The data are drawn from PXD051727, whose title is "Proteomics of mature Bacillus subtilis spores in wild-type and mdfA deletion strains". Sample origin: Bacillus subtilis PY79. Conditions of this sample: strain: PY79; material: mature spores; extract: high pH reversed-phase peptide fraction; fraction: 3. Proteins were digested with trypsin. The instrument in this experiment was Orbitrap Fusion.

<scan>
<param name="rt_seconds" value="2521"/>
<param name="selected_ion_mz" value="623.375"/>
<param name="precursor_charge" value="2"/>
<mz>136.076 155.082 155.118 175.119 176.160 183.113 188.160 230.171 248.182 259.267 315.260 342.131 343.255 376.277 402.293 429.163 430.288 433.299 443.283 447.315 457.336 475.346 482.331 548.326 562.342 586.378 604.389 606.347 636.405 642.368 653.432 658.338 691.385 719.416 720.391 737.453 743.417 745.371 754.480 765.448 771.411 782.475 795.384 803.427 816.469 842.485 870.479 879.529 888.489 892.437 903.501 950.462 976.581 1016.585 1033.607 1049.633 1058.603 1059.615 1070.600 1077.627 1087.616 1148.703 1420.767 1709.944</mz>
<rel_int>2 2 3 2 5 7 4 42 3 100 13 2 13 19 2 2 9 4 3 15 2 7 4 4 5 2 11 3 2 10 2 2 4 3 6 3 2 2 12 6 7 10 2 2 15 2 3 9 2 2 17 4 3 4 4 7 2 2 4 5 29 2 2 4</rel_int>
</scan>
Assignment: (tmt)-ISPDEVK(tmt)
Assignment confidence: 50%
Lower-ranked matches: (tmt)-LSPDEVK(tmt) (50%)
These differ only by I and L, which have the same mass.
Neutral mass: 1244.735 Da
Fragment matches for the leading candidate:
230.17	cleaved tag
376.28	y1
903.50	y6
816.47	y5
343.26	b1
315.26	a1
604.39	y3
642.37	b4
430.29	b2
771.41	b5
475.35	y2
870.48	b6
719.42	y4
402.29	a2
586.38	y3-18
429.16	int(SPDE)
342.13	int(PDE)
743.42	a5
457.34	y2-18
842.49	a6